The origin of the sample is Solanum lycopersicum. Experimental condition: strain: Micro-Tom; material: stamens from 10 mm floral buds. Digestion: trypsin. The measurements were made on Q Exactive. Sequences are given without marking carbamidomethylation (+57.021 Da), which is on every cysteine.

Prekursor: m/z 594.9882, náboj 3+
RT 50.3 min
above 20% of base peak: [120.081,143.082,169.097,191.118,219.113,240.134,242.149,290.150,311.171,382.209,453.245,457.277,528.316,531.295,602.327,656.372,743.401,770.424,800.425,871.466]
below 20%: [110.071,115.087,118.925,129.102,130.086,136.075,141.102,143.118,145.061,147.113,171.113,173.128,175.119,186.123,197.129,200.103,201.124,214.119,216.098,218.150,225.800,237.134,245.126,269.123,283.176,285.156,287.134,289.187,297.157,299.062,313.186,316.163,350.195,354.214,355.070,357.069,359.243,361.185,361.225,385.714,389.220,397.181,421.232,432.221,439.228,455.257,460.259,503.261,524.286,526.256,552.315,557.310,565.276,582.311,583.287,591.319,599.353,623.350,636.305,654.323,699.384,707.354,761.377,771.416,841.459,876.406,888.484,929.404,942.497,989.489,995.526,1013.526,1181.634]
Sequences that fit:
1. FAAVAAAPAAAAGSGAAPAAAK | 0.99
Modified residues: none; Calculated mass: 1781.9424 Da; Error: +0.2 ppm; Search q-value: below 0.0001; Order taken from the database: F1-A2, P18-A19
Identified fragments: y5 457.277, b2 219.113, immonium F 120.081, y10 800.425, int AAAP 311.171, b3 290.150, int AAP 240.134, y8 656.372, b7 602.327, int AP 169.097, y9 743.401, a2 191.118, y11 871.466, int PAAAA 382.209, b9 770.424, y6 528.316, b6 531.295, int AAV 242.149, int AA 143.082, y1 147.113, a4 361.225, y7 599.353, y2-NH3 201.124, y12 942.497, y2 218.150, y1-H2O 129.102, int AV-CO 143.118, int AAAA 285.156, y3 289.187, int AAVA 313.186, int AV 171.113, b4 389.220, int AP-CO 141.102, b10 841.459, int PAAAAG 439.228, int AA-CO 115.087, y13 1013.526, int AAA 214.119, y1-NH3 130.086, y15 1181.634, y15²⁺ 591.319, b8 699.384, y15-H2O²⁺ 582.311, int AGS 216.098, y13-H2O 995.526, int AAG 200.103, b5 460.259, int AAGS 287.134, int GS 145.061, int GAAP 297.157